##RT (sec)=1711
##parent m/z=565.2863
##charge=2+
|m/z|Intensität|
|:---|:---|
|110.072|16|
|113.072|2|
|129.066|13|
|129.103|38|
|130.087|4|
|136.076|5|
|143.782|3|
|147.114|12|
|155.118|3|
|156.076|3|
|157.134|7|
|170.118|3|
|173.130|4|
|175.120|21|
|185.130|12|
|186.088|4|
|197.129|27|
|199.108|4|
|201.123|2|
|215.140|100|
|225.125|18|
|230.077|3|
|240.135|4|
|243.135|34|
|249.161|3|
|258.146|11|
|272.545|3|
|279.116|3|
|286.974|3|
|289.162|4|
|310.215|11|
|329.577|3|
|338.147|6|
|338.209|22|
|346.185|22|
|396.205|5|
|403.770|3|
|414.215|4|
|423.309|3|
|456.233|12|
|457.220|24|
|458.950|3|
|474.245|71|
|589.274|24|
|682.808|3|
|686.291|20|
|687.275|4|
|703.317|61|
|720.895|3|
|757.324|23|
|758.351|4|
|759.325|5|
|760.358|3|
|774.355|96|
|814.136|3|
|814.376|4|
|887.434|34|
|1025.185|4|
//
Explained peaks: 175.120: y1, 289.162: y2, 346.185: y3, 474.245: y4, 589.274: y5, 703.317: y6, 774.355: y7, 887.434: y8, 243.135: b2, 456.233: y4-H2O, 457.220: y4-NH3, 686.291: y6-NH3, 757.324: y7-NH3, 225.125: b2-H2O, 338.209: b3-H2O, 215.140: a2, 157.134: LA-CO internal, 185.130: LA internal, 186.088: AN internal, 230.077: ND internal
Plausible peptides:
1. EILANDQGNR (50%)
2. EIIANDQGNR (50%)
The I/L forms fit the peaks equally well.
Observed mass: 1128.558 Da

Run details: Organism of origin: Homo sapiens. Fragmentation used: HCD.